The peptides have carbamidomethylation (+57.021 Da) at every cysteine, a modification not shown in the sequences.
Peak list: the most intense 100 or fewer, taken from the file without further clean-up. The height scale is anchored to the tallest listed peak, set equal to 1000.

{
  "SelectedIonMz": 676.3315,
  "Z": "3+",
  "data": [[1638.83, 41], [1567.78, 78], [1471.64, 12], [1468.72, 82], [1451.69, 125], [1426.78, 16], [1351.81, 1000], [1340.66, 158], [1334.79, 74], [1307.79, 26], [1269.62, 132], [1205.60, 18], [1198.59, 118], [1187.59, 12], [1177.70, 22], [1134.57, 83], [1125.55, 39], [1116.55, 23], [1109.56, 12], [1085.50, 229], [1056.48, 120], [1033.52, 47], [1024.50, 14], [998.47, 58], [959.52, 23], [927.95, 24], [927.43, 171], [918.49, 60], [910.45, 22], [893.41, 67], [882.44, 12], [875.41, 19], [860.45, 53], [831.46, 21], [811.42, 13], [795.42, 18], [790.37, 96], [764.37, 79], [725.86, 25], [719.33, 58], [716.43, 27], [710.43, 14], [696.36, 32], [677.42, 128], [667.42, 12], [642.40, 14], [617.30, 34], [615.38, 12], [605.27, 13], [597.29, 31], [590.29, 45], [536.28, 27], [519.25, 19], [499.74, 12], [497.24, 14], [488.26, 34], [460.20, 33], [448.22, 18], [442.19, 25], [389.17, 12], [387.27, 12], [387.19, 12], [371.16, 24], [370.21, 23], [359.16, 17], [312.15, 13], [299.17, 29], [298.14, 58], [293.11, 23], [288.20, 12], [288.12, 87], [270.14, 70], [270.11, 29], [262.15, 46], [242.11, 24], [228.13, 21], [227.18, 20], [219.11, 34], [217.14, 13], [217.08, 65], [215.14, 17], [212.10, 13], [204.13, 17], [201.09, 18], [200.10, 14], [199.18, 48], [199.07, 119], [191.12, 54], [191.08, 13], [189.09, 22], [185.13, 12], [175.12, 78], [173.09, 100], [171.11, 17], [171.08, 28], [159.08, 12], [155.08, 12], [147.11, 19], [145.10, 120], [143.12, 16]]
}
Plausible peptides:
* TASEAVQAAISAHAEAAGESR - very high
Modified residues: none
Error: +0.5 ppm
Explained intensity: 42%
Backbone bonds with an ion: 17 of 20
Measured neutral mass: 2025.973 Da
Residues whose order the peaks leave open: T1-A2, S3-E4, G18-E19
Identified fragments:
1085.50,y11
927.43,y9
1340.66,y14
1269.62,y13
1451.69,y15-17
145.10,a2
1198.59,y12
173.09,b2
790.37,y8
288.12,int ASE
1468.72,y15
175.12,y1
1567.78,y16
998.47,y10
719.33,y7
262.15,y2
590.29,y6
1638.83,y17
460.20,b5
299.17,int AVQ
270.11,int ASE-18
725.86,y15-18(2+)
442.19,b5-18
371.16,b4-18
927.95,y19(2+)
242.11,b3-18
370.21,int AVQA
519.25,y5
448.22,y4
359.16,int ASEA
200.10,int AAG
499.74,y10(2+)
387.19,int SEAV
155.08,b2-18
389.17,b4

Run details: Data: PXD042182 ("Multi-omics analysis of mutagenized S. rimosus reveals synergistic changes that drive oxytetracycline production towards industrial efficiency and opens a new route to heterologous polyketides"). Source species: Streptomyces rimosus subsp. rimosus. The protease used was trypsin. Acquired on Q Exactive HF. Where isotope peaks gave a fragment's charge, it was converted to its singly charged m/z.